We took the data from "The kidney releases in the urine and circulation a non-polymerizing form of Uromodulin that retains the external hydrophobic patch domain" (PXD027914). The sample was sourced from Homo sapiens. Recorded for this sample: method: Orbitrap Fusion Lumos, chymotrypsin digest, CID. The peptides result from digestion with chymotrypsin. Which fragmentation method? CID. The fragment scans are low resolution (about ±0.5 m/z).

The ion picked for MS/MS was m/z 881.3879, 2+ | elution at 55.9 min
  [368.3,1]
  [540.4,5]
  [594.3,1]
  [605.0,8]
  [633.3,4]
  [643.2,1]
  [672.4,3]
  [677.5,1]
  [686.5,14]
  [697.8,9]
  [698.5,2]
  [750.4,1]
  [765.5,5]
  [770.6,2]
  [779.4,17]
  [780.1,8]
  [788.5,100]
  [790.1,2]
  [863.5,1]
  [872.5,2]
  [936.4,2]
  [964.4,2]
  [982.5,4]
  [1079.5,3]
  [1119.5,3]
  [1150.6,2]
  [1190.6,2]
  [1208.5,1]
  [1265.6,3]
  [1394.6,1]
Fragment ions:
- y_4-H2O, 594.3
- b_11^2+, 633.3
- b_6, 643.2
- b_12^2+, 697.8
- b_13^2+ or y_12-H2O^2+, 779.4
- y_12^2+, 788.5
- parent-H2O^2+, 872.5
- b_8, 936.4
- y_7-H2O, 964.4
- y_7, 982.5
- y_8, 1119.5
- b_10, 1150.6
- b_11, 1265.6
- b_12, 1394.6
Peptide candidates:
1) ADPC(cam)QAHRTLDEYW - very strong, 99%
Chemical formula: C76H108N22O25S | Theoretical neutral mass: 1760.7577 Da | Explained intensity: 72% | Bond coverage: 7 of 13 | Protein: Uromodulin (UMOD, P07911) | Residues: 171-184 | Protein's organism: Homo sapiens | Measured neutral mass: 1760.761 Da | Order not shown by the fragments: A1-D2, P3-A6, T9-L10, Y13-W14